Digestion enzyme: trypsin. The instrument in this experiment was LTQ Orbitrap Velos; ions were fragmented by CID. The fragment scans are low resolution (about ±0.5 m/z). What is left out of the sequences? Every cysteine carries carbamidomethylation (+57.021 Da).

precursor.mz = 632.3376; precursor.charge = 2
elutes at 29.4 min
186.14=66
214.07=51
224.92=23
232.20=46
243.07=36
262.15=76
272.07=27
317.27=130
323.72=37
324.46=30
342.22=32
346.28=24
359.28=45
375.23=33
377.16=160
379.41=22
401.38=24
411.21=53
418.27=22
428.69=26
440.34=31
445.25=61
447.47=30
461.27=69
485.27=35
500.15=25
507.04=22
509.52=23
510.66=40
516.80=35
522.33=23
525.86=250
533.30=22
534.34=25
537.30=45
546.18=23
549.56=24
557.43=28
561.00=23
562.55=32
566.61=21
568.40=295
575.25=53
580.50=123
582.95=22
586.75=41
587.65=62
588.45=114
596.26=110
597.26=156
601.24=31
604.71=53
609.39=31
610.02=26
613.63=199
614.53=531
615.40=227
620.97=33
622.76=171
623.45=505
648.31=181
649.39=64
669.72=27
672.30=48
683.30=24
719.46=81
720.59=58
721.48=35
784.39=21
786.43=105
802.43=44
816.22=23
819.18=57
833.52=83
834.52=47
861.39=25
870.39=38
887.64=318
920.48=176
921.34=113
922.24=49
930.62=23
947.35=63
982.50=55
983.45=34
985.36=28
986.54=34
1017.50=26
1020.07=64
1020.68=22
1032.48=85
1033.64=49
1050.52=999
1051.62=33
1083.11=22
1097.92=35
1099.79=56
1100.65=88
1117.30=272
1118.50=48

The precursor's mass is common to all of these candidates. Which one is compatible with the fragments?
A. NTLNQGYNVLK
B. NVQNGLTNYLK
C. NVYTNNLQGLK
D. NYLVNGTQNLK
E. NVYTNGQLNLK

Answer: C
Totals of matched b and y ions: 4 for A, 9 for B, 13 for C, 4 for D and 11 for E.

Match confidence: firm
Peak labels:
| m/z | ion |
|---|---|
| 317.27 | y3 |
| 445.25 | y4 |
| 672.30 | y6 |
| 786.43 | y7 |
| 887.64 | y8 |
| 1050.52 | y9 |
| 525.86 | y9^2 |
| 214.07 | b2 |
| 377.16 | b3 |
| 947.35 | b8 |
| 1032.48 | y9-H2O |
| 461.27 | b4-NH3 |
| 802.43 | b7-NH3 |
| 986.54 | b9-H2O |
| 186.14 | a2 |
| 623.45 | precursor-H2O^2 |
| 1033.64 | y9-H2O M+1 |
| 1051.62 | y9 M+1 |